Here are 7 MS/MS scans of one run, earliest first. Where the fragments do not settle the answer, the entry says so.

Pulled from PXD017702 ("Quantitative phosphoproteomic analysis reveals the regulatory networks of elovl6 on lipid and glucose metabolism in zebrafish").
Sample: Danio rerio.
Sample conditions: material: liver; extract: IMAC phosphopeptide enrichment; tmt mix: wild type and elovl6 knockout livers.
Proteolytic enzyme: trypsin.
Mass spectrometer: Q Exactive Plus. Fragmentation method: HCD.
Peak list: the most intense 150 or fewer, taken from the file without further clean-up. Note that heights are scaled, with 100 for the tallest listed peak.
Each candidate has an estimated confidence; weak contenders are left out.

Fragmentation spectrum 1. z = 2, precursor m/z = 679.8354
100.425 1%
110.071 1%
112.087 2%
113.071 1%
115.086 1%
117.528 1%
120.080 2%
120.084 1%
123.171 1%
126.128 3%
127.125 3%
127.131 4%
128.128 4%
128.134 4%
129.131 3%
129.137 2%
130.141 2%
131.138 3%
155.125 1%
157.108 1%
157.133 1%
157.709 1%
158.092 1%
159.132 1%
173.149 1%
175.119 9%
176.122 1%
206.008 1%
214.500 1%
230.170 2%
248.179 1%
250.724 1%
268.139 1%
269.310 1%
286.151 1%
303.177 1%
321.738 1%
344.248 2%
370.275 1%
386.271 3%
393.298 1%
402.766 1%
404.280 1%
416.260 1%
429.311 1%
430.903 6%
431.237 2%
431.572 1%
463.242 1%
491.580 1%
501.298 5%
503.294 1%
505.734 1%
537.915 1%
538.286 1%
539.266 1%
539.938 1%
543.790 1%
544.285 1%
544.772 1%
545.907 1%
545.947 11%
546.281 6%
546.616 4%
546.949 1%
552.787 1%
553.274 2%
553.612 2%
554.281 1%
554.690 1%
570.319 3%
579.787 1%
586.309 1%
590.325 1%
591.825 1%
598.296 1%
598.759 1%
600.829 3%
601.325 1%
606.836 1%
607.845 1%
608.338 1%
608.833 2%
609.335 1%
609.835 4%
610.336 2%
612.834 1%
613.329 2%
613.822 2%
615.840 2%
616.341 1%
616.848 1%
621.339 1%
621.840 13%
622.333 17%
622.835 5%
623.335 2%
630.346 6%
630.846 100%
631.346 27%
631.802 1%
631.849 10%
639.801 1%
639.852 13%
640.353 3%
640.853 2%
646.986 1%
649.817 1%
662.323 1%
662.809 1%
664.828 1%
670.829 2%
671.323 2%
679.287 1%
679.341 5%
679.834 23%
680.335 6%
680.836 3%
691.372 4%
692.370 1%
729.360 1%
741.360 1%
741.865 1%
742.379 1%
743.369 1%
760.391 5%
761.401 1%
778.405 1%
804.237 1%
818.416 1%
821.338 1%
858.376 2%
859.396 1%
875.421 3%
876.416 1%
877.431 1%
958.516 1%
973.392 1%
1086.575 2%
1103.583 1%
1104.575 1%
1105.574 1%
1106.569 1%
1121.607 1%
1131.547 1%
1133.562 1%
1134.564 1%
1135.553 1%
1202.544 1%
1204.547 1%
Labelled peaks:
* 175.119 = y1+
* 303.177 = y2+
* 416.260 = y3+
* 503.294 = y4+
* 590.325 = y5+
* 691.372 = y6+
* 858.376 = y7+
* 973.392 = y8+
* 386.271 = b1+
* 501.298 = b2+
* 157.108 = y1-H2O+
* 158.092 = y1-NH3+
* 286.151 = y2-NH3+
* 760.391 = y7-H3PO4+
* 875.421 = y8-H3PO4+
* 570.319 = b3-H3PO4+
* 958.516 = b7-H3PO4+
* 1086.575 = b8-H3PO4+
* 543.790 = b8-H3PO4++
* 630.846 = precursor-H3PO4++
* 670.829 = precursor-H2O++
* 671.323 = precursor-NH3++
* 679.834 = precursor++
* 112.087 = imm(R-NH3)
* 230.170 = intact tag
* 126.128 = reporter ion
* 127.125 = reporter ion
* 127.131 = reporter ion
* 128.128 = reporter ion
* 128.134 = reporter ion
* 129.131 = reporter ion
* 129.137 = reporter ion
* 130.141 = reporter ion
* 131.138 = reporter ion
* 176.122 = y1+ isotope
* 631.346 = precursor-H3PO4++ isotope
* 631.849 = precursor-H3PO4++ 2nd isotope
* 680.335 = precursor++ isotope
* 680.836 = precursor++ 2nd isotope
* 692.370 = y6+ isotope
* 761.401 = y7-H3PO4+ isotope
ID: (+229.16)-RDS(+79.97)TSSLQR
Probability: 90%
Formula: C48[13C]4H93N17[15N]O22P; Calculated monoisotopic mass: 1357.6554 Da; Matched intensity: 58%; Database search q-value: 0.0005

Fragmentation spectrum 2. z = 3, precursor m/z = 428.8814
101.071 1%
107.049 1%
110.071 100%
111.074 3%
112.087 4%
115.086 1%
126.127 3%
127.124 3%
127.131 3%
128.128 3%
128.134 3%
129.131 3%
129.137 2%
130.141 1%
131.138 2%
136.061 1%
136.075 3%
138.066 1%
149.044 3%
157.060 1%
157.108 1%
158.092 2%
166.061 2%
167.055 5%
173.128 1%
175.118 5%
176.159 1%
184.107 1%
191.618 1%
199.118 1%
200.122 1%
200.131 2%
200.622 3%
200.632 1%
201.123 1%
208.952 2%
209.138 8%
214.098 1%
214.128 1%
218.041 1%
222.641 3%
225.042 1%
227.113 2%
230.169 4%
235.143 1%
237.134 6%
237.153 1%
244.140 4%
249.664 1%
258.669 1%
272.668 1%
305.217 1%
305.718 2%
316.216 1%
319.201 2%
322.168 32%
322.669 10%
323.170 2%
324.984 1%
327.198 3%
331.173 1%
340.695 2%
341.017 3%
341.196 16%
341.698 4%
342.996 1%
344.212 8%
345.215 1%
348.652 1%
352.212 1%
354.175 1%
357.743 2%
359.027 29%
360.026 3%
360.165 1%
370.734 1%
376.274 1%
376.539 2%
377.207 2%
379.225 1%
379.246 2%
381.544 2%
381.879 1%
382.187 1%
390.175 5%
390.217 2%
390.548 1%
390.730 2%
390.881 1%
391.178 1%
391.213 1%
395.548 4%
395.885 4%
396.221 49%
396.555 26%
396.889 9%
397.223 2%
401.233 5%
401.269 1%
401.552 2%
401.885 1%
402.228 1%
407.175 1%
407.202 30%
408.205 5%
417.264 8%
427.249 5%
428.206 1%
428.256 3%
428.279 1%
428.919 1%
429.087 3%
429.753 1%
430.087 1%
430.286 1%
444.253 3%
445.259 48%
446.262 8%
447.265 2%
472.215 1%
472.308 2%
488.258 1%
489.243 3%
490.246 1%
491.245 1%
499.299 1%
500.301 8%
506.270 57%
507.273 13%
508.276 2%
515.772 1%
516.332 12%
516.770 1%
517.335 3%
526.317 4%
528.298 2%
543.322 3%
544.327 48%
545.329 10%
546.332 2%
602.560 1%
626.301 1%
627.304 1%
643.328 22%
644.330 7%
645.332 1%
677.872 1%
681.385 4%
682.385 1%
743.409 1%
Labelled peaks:
* 175.118 = y1+
* 344.212 = b1+
* 445.259 = b2+
* 544.327 = b3+
* 681.385 = b4+
* 341.196 = b4++
* 390.730 = b5++
* 157.108 = y1-H2O+
* 158.092 = y1-NH3+
* 244.140 = y2-H3PO4+
* 407.202 = y3-H3PO4+
* 506.270 = y4-H3PO4+
* 643.328 = y5-H3PO4+
* 322.168 = y5-H3PO4++
* 427.249 = b2-H2O+
* 526.317 = b3-H2O+
* 316.216 = a1+
* 417.264 = a2+
* 516.332 = a3+
* 396.221 = precursor-H3PO4+++
* 173.128 = TV-CO internal
* 201.123 = TV internal
* 209.138 = VH-CO internal
* 237.134 = VH internal
* 110.071 = imm(H)
* 112.087 = imm(R-NH3)
* 136.075 = imm(Y)
* 230.169 = intact tag
* 126.127 = reporter ion
* 127.124 = reporter ion
* 127.131 = reporter ion
* 128.128 = reporter ion
* 128.134 = reporter ion
* 129.131 = reporter ion
* 129.137 = reporter ion
* 130.141 = reporter ion
* 131.138 = reporter ion
* 111.074 = imm(H) isotope
* 322.669 = y5-H3PO4++ isotope
* 323.170 = y5-H3PO4++ 2nd isotope
* 341.698 = b4++ isotope
* 345.215 = b1+ isotope
* 396.555 = precursor-H3PO4+++ isotope
* 396.889 = precursor-H3PO4+++ 2nd isotope
* 397.223 = precursor-H3PO4+++ 3rd isotope
* 408.205 = y3-H3PO4+ isotope
* 446.262 = b2+ isotope
* 447.265 = b2+ 2nd isotope
* 507.273 = y4-H3PO4+ isotope
* 508.276 = y4-H3PO4+ 2nd isotope
* 517.335 = a3+ isotope
* 545.329 = b3+ isotope
* 546.332 = b3+ 2nd isotope
* 644.330 = y5-H3PO4+ isotope
* 645.332 = y5-H3PO4+ 2nd isotope
* 682.385 = b4+ isotope
ID: (+229.16)-NTVHVYS(+79.97)R
Probability: 98%
Formula: C50[13C]4H87N15[15N]O18P; Calculated monoisotopic mass: 1283.6226 Da; Matched intensity: 77%

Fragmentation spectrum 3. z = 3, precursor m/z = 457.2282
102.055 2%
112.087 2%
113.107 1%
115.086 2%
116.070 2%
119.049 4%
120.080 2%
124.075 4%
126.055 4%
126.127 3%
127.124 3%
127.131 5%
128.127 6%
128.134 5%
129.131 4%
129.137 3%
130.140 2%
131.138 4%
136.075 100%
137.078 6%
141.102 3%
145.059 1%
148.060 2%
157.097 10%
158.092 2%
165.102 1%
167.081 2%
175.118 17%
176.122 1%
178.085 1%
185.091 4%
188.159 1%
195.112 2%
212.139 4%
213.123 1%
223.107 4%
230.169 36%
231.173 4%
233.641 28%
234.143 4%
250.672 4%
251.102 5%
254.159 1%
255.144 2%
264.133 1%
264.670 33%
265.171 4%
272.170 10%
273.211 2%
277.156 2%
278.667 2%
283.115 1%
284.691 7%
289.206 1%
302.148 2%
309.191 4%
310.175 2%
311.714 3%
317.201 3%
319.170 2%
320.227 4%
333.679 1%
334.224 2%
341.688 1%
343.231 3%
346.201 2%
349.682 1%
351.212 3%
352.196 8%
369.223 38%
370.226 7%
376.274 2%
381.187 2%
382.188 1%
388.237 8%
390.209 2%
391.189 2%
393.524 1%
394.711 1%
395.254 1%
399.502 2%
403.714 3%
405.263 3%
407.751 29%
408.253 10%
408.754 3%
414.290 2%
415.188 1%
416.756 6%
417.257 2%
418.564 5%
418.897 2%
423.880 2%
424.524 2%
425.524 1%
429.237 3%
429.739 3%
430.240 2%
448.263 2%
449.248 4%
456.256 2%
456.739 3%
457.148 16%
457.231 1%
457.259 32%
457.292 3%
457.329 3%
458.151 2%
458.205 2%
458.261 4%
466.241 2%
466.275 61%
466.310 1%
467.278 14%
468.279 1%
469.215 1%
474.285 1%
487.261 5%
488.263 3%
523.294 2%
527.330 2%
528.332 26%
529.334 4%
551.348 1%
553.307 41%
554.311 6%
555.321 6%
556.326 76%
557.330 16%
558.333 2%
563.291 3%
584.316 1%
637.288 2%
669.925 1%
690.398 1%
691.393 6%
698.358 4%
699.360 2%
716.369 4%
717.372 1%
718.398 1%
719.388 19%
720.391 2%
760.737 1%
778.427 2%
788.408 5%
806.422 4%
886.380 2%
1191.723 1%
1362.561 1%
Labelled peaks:
* 175.118 = y1+
* 272.170 = y2+
* 369.223 = y3+
* 466.275 = y4+
* 233.641 = y4++
* 553.307 = y5+
* 277.156 = y5++
* 716.369 = y6+
* 317.201 = b1+
* 388.237 = b2+
* 158.092 = y1-NH3+
* 254.159 = y2-H2O+
* 255.144 = y2-NH3+
* 351.212 = y3-H2O+
* 352.196 = y3-NH3+
* 448.263 = y4-H2O+
* 449.248 = y4-NH3+
* 698.358 = y6-H2O+
* 349.682 = y6-H2O++
* 556.326 = b4-H3PO4+
* 719.388 = b5-H3PO4+
* 806.422 = b6-H3PO4+
* 886.380 = b6-H2O+
* 289.206 = a1+
* 157.097 = SP-CO internal
* 167.081 = SP-H2O internal
* 185.091 = SP internal
* 195.112 = PP internal
* 223.107 = YS-CO internal
* 251.102 = YS internal
* 112.087 = imm(R-NH3)
* 136.075 = imm(Y)
* 230.169 = intact tag
* 126.127 = reporter ion
* 127.124 = reporter ion
* 127.131 = reporter ion
* 128.127 = reporter ion
* 128.134 = reporter ion
* 129.131 = reporter ion
* 129.137 = reporter ion
* 130.140 = reporter ion
* 131.138 = reporter ion
* 137.078 = imm(Y) isotope
* 176.122 = y1+ isotope
* 231.173 = intact tag isotope
* 234.143 = y4++ isotope
* 370.226 = y3+ isotope
* 467.278 = y4+ isotope
* 468.279 = y4+ 2nd isotope
* 554.311 = y5+ isotope
* 557.330 = b4-H3PO4+ isotope
* 558.333 = b4-H3PO4+ 2nd isotope
* 699.360 = y6-H2O+ isotope
* 717.372 = y6+ isotope
* 720.391 = b5-H3PO4+ isotope
ID: (+229.16)-SAS(+79.97)VYSPPPR
Probability: 99%
Formula: C55[13C]4H94N14[15N]O20P; Calculated monoisotopic mass: 1368.6642 Da; Matched intensity: 63%; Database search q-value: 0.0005

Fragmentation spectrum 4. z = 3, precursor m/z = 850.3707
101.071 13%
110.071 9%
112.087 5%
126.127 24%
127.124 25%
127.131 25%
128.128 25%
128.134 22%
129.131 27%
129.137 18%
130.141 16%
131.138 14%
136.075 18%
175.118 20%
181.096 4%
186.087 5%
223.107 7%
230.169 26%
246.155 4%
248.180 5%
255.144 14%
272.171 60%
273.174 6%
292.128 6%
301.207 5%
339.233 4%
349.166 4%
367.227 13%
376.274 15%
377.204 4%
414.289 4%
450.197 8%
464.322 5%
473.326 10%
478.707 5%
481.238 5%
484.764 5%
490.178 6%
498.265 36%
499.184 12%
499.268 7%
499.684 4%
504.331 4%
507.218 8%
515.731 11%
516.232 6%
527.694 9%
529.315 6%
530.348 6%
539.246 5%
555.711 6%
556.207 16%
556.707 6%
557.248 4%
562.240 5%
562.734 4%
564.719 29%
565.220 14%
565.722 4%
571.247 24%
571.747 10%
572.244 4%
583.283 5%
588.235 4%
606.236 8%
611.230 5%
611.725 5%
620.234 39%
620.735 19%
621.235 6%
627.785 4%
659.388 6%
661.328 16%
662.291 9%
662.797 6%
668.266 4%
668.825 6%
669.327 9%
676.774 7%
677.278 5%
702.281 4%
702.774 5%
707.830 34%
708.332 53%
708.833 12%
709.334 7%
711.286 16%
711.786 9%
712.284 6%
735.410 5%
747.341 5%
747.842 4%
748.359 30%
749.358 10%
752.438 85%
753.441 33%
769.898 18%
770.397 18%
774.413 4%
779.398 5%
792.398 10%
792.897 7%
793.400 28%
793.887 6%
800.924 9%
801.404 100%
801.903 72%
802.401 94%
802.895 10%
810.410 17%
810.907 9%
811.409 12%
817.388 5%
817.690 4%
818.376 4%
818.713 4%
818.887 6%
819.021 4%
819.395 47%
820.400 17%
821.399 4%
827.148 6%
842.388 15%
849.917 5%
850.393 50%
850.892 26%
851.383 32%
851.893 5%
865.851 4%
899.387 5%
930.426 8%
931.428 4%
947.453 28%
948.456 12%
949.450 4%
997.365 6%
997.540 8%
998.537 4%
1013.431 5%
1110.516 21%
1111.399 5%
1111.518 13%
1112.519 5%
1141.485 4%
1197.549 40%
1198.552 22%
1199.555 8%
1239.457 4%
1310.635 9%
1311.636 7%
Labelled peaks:
* 175.118 = y1+
* 272.171 = y2+
* 498.265 = y4+
* 661.328 = y5+
* 748.359 = y6+
* 819.395 = y7+
* 947.453 = y8+
* 1110.516 = y9+
* 1197.549 = y10+
* 1310.635 = y11+
* 367.227 = b1+
* 997.365 = b6+
* 499.184 = b6++
* 527.694 = b7++
* 1111.399 = b8+
* 556.207 = b8++
* 1239.457 = b9+
* 620.234 = b9++
* 676.774 = b10++
* 865.851 = b13++
* 255.144 = y2-NH3+
* 481.238 = y4-NH3+
* 930.426 = y8-NH3+
* 583.283 = b3-H3PO4+
* 349.166 = b4-H3PO4++
* 899.387 = b6-H3PO4+
* 450.197 = b6-H3PO4++
* 490.178 = b6-H2O++
* 478.707 = b7-H3PO4++
* 1013.431 = b8-H3PO4+
* 507.218 = b8-H3PO4++
* 1141.485 = b9-H3PO4+
* 571.247 = b9-H3PO4++
* 611.230 = b9-H2O++
* 627.785 = b10-H3PO4++
* 668.266 = b10-NH3++
* 711.286 = b11-H2O++
* 339.233 = a1+
* 186.087 = GQ internal
* 292.128 = YQ internal
* 101.071 = imm(Q)
* 110.071 = imm(H)
* 112.087 = imm(R-NH3)
* 136.075 = imm(Y)
* 230.169 = intact tag
* 126.127 = reporter ion
* 127.124 = reporter ion
* 127.131 = reporter ion
* 128.128 = reporter ion
* 128.134 = reporter ion
* 129.131 = reporter ion
* 129.137 = reporter ion
* 130.141 = reporter ion
* 131.138 = reporter ion
* 273.174 = y2+ isotope
* 499.268 = y4+ isotope
* 499.684 = b6++ isotope
* 556.707 = b8++ isotope
* 571.747 = b9-H3PO4++ isotope
* 572.244 = b9-H3PO4++ 2nd isotope
* 620.735 = b9++ isotope
* 621.235 = b9++ 2nd isotope
* 677.278 = b10++ isotope
* 711.786 = b11-H2O++ isotope
* 712.284 = b11-H2O++ 2nd isotope
* 749.358 = y6+ isotope
* 820.400 = y7+ isotope
* 821.399 = y7+ 2nd isotope
* 931.428 = y8-NH3+ isotope
* 948.456 = y8+ isotope
* 1111.518 = y9+ isotope
* 1112.519 = y9+ 2nd isotope
* 1198.552 = y10+ isotope
* 1199.555 = y10+ 2nd isotope
* 1311.636 = y11+ isotope
ID: (+229.16)-HM(+15.99)S(+79.97)NSDGGQLSYQASYPEPR
Probability: 95%
Formula: C101[13C]4H159N29[15N]O40PS; Calculated monoisotopic mass: 2548.0893 Da; Matched intensity: 49%; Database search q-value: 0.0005

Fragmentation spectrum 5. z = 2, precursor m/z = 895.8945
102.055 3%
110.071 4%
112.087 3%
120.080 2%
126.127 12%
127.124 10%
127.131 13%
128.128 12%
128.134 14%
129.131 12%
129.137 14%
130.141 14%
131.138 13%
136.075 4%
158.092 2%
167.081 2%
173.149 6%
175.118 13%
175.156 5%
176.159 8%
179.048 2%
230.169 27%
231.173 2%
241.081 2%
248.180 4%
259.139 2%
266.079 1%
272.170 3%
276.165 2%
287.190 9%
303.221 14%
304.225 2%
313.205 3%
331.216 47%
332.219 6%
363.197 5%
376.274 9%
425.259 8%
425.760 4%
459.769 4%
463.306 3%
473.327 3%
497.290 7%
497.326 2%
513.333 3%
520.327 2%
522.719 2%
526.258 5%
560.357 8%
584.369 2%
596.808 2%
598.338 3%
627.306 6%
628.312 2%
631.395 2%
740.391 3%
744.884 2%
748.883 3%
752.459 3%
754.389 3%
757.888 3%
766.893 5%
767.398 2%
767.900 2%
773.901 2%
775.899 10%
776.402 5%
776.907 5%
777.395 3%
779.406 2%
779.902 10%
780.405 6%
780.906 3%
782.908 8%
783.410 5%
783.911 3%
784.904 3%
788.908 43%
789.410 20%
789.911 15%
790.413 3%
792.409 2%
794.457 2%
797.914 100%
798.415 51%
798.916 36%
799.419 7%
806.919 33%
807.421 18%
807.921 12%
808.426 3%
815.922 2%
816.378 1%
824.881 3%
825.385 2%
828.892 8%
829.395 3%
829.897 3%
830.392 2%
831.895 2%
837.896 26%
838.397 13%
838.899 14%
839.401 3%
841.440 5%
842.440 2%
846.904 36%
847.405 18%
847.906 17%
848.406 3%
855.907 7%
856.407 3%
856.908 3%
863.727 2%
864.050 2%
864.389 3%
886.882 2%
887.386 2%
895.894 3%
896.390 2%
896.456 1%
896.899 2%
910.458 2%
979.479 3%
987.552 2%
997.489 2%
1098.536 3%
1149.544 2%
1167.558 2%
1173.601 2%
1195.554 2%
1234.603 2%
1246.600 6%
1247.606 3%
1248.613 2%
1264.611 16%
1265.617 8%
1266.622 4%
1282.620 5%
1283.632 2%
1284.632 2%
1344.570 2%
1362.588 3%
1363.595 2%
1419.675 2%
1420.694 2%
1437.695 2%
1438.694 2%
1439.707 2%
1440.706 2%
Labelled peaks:
* 175.118 = y1+
* 276.165 = y2+
* 363.197 = y3+
* 526.258 = y4+
* 627.306 = y5+
* 740.391 = y6+
* 841.440 = y7+
* 331.216 = b1+
* 158.092 = y1-NH3+
* 259.139 = y2-NH3+
* 910.458 = y8-H3PO4+
* 997.489 = y9-H3PO4+
* 1098.536 = y10-H3PO4+
* 1362.588 = y12-H3PO4+
* 497.290 = b3-H3PO4+
* 598.338 = b4-H3PO4+
* 303.221 = a1+
* 846.904 = precursor-H3PO4++
* 886.882 = precursor-H2O++
* 895.894 = precursor++
* 112.087 = imm(R-NH3)
* 136.075 = imm(Y)
* 230.169 = intact tag
* 126.127 = reporter ion
* 127.124 = reporter ion
* 127.131 = reporter ion
* 128.128 = reporter ion
* 128.134 = reporter ion
* 129.131 = reporter ion
* 129.137 = reporter ion
* 130.141 = reporter ion
* 131.138 = reporter ion
* 231.173 = intact tag isotope
* 304.225 = a1+ isotope
* 332.219 = b1+ isotope
* 628.312 = y5+ isotope
* 842.440 = y7+ isotope
* 847.405 = precursor-H3PO4++ isotope
* 847.906 = precursor-H3PO4++ 2nd isotope
* 848.406 = precursor-H3PO4++ 3rd isotope
* 887.386 = precursor-H2O++ isotope
* 896.390 = precursor++ isotope
* 896.899 = precursor++ 2nd isotope
* 1363.595 = y12-H3PO4+ isotope
ID: (+229.16)-TPS(+79.97)TSS(+79.97)TLTYSTR
Probability: 50%
Competing matches: (+229.16)-T(+79.97)PSTSS(+79.97)TLTYSTR [20%]; (+229.16)-TPS(+79.97)TS(+79.97)STLTYSTR [15%]; (+229.16)-T(+79.97)PSTS(+79.97)STLTYSTR [5%]
Same sequence; the site is what is uncertain.

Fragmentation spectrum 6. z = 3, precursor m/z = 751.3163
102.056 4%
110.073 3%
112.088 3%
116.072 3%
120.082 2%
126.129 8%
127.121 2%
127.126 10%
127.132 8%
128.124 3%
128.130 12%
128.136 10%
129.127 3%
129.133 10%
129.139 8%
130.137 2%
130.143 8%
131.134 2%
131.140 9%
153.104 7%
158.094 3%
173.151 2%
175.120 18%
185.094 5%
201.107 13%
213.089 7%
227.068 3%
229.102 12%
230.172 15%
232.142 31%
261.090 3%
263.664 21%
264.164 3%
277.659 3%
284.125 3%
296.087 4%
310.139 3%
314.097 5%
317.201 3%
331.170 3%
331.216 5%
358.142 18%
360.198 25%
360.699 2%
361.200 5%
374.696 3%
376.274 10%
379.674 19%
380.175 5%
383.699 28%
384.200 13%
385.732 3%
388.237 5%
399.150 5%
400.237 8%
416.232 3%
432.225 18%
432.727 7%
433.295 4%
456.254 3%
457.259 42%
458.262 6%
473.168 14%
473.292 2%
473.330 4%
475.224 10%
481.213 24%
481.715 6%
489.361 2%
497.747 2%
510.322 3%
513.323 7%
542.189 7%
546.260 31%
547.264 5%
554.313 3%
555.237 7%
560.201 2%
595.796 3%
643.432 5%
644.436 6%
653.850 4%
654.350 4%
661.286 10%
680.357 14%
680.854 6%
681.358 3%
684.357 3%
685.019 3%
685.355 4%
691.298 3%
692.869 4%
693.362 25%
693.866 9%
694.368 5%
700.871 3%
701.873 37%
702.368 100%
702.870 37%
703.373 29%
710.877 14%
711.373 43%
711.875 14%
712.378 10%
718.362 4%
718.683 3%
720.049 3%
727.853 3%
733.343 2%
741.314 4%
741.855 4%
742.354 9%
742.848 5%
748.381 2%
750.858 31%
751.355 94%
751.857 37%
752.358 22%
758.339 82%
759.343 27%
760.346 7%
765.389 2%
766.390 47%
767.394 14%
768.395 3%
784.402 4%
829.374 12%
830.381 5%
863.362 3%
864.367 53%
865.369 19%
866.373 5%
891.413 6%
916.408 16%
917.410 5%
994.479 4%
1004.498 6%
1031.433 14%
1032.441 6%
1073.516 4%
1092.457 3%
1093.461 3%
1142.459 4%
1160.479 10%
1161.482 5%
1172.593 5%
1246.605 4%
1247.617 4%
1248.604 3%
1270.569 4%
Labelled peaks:
* 175.120 = y1+
* 360.198 = y3+
* 475.224 = y4+
* 546.260 = y5+
* 661.286 = y6+
* 758.339 = y7+
* 379.674 = y7++
* 829.374 = y8+
* 916.408 = y9+
* 1031.433 = y10+
* 1160.479 = y11+
* 317.201 = b1+
* 388.237 = b2+
* 555.237 = b3+
* 864.367 = b6+
* 1092.457 = b8+
* 158.094 = y1-NH3+
* 741.314 = y7-NH3+
* 1142.459 = y11-H2O+
* 457.259 = b3-H3PO4+
* 554.313 = b4-H3PO4+
* 766.390 = b6-H3PO4+
* 994.479 = b8-H3PO4+
* 284.125 = APD internal
* 310.139 = PPD internal
* 358.142 = PME internal
* 399.150 = PDAD internal
* 473.168 = DPME internal
* 560.201 = PMEDS internal
* 126.129 = reporter ion
* 127.121 = reporter ion
* 127.126 = reporter ion
* 127.132 = reporter ion
* 128.124 = reporter ion
* 128.130 = reporter ion
* 128.136 = reporter ion
* 129.127 = reporter ion
* 129.133 = reporter ion
* 129.139 = reporter ion
* 130.137 = reporter ion
* 130.143 = reporter ion
* 131.134 = reporter ion
* 131.140 = reporter ion
* 361.200 = y3+ isotope
* 380.175 = y7++ isotope
* 458.262 = b3-H3PO4+ isotope
* 547.264 = y5+ isotope
* 759.343 = y7+ isotope
* 760.346 = y7+ 2nd isotope
* 767.394 = b6-H3PO4+ isotope
* 768.395 = b6-H3PO4+ 2nd isotope
* 830.381 = y8+ isotope
* 865.369 = b6+ isotope
* 866.373 = b6+ 2nd isotope
* 917.410 = y9+ isotope
* 1032.441 = y10+ isotope
* 1093.461 = b8+ isotope
* 1161.482 = y11+ isotope
ID: (+229.16)-SAS(+79.97)PPDPMEDSAPDADANR
Probability: 99%
Formula: C85[13C]4H140N24[15N]O39PS; Calculated monoisotopic mass: 2250.9303 Da; Matched intensity: 41%; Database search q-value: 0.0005

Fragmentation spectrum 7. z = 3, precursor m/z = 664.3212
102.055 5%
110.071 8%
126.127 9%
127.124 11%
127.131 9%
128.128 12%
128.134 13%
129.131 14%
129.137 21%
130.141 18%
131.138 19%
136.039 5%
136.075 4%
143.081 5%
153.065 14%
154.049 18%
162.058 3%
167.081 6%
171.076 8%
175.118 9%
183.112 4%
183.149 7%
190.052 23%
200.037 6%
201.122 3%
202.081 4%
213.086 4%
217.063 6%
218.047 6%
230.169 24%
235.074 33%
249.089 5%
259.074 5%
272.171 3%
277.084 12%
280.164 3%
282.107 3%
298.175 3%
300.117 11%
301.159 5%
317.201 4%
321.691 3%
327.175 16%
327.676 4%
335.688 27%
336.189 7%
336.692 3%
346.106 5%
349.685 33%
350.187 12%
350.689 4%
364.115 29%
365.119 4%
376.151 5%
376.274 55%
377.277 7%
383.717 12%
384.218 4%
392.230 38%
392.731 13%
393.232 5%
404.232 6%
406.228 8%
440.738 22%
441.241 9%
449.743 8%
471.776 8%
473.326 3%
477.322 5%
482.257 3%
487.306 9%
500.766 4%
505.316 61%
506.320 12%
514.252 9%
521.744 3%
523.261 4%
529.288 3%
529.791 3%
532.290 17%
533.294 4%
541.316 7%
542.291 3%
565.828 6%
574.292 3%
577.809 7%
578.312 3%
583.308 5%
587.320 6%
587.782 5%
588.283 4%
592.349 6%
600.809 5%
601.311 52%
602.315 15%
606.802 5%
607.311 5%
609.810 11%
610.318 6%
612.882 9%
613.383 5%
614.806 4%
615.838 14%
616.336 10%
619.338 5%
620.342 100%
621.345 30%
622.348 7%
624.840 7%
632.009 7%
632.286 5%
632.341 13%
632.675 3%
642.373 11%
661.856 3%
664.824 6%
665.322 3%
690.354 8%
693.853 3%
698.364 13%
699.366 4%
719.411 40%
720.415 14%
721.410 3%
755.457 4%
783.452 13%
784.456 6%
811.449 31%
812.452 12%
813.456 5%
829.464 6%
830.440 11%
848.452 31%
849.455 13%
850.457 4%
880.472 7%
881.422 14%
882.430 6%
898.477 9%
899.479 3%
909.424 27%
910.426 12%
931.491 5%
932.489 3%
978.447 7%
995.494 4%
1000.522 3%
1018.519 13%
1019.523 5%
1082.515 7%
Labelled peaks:
* 376.274 = y1+
* 505.316 = y2+
* 620.342 = y3+
* 719.411 = y4+
* 848.452 = y5+
* 995.494 = y6+
* 1082.515 = y7+
* 317.201 = b1+
* 404.232 = b2+
* 532.290 = b3+
* 909.424 = b6+
* 487.306 = y2-H2O+
* 830.440 = y5-H2O+
* 931.491 = y6-CH4SO+
* 1018.519 = y7-CH4SO+
* 601.311 = b4-H3PO4+
* 698.364 = b5-H3PO4+
* 811.449 = b6-H3PO4+
* 898.477 = b7-H3PO4+
* 978.447 = b7-H2O+
* 183.112 = IS-H2O internal
* 201.122 = IS internal
* 217.063 = SM(+15.99)-H2O internal
* 235.074 = SM(+15.99) internal
* 249.089 = M(+15.99)E-CO internal
* 259.074 = M(+15.99)E-H2O internal
* 277.084 = M(+15.99)E internal
* 280.164 = PIS-H2O internal
* 298.175 = PIS internal
* 346.106 = SM(+15.99)E-H2O internal
* 364.115 = SM(+15.99)E internal
* 376.151 = M(+15.99)EV internal
* 102.055 = imm(E)
* 230.169 = intact tag
* 126.127 = reporter ion
* 127.124 = reporter ion
* 127.131 = reporter ion
* 128.128 = reporter ion
* 128.134 = reporter ion
* 129.131 = reporter ion
* 129.137 = reporter ion
* 130.141 = reporter ion
* 131.138 = reporter ion
* 365.119 = SM(+15.99)E internal isotope
* 377.277 = y1+ isotope
* 506.320 = y2+ isotope
* 533.294 = b3+ isotope
* 602.315 = b4-H3PO4+ isotope
* 621.345 = y3+ isotope
* 622.348 = y3+ 2nd isotope
* 699.366 = b5-H3PO4+ isotope
* 720.415 = y4+ isotope
* 812.452 = b6-H3PO4+ isotope
* 813.456 = b6-H3PO4+ 2nd isotope
* 849.455 = y5+ isotope
* 850.457 = y5+ 2nd isotope
* 899.479 = b7-H3PO4+ isotope
* 910.426 = b6+ isotope
* 932.489 = y6-CH4SO+ isotope
* 1019.523 = y7-CH4SO+ isotope
ID: (+229.16)-SSQS(+79.97)PISM(+15.99)EVDEK(+229.16)
Probability: 99%
Formula: C74[13C]8H138N17[15N]2O33PS; Calculated monoisotopic mass: 1989.9372 Da; Matched intensity: 57%; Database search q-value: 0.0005